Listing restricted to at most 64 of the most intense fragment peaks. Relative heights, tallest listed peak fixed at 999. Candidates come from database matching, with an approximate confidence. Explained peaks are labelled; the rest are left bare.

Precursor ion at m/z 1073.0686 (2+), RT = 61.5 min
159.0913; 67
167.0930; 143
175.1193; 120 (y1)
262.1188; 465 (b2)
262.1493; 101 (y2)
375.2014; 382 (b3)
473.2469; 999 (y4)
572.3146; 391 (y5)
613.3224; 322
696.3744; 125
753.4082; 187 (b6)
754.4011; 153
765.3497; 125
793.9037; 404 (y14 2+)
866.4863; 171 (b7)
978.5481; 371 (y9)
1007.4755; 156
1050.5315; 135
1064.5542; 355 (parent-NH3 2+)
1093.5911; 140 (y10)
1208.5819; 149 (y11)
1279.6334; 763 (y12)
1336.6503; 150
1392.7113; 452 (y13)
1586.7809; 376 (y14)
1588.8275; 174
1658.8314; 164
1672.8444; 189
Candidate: FNLLAH[Carbamidomethyl]LADDLGHVVPNSR
Est. probability: 90%
Molecular formula: C95H149N29O28 | Calculated monoisotopic mass: 2144.1127 Da | Error: +4.6 ppm | Matched intensity: 75% | Taxon: Homo sapiens | Observed mass: 2144.123 Da

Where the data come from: The sample comes from Homo sapiens. Digestion protease: trypsin. How were the spectra acquired? On Q Exactive HF, using HCD.